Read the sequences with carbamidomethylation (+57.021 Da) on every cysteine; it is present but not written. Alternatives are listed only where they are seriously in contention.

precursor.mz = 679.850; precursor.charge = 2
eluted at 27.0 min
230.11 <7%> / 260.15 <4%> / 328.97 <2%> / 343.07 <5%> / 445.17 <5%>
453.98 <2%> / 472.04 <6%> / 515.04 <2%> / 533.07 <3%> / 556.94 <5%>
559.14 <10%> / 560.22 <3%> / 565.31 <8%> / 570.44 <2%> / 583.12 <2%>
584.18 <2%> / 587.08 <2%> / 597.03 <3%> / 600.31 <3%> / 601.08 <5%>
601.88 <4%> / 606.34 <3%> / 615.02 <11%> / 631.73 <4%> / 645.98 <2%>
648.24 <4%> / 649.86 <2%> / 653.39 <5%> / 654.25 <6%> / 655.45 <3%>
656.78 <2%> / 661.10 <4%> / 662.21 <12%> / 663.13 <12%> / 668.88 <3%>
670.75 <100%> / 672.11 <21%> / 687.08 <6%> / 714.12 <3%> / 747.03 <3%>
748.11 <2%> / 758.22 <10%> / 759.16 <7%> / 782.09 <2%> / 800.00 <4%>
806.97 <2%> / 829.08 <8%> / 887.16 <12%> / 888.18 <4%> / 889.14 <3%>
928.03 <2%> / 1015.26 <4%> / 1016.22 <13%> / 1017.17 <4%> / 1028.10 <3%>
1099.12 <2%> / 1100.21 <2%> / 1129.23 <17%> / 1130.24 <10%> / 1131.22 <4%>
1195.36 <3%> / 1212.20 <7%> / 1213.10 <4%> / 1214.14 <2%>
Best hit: TQLEEAQNNAIK, probability 99%
Explained intensity: 67%
Precursor neutral mass: 1357.685 Da
Annotated peaks:
| m/z | ion |
|---|---|
| 230.11 | b2+ |
| 260.15 | y2+ |
| 343.07 | b3+ |
| 445.17 | y4+ |
| 453.98 | b4-H2O+ |
| 472.04 | b4+ |
| 559.14 | y5+ |
| 560.22 | y5+ iso1 |
| 565.31 | y10++ |
| 583.12 | b5-H2O+ |
| 584.18 | b5-NH3+ |
| 601.08 | b5+ |
| 654.25 | b6-H2O+ |
| 670.75 | prec-H2O++ |
| 672.11 | b6+ |
| 687.08 | y6+ |
| 758.22 | y7+ |
| 782.09 | b7-H2O+ |
| 800.00 | b7+ |
| 887.16 | y8+ |
| 888.18 | y8+ iso1 |
| 1016.22 | y9+ |
| 1017.17 | y9+ iso1 |
| 1028.10 | b9+ |
| 1129.23 | y10+ |
| 1130.24 | y10+ iso1 |
| 1195.36 | b11-NH3+ |
| 1212.20 | b11+ |
| 1213.10 | b11+ iso1 |

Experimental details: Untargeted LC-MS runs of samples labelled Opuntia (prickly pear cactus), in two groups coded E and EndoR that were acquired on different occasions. Digested with trypsin. The fragmentation method was CID. The fragment scans are low resolution (about ±0.5 m/z).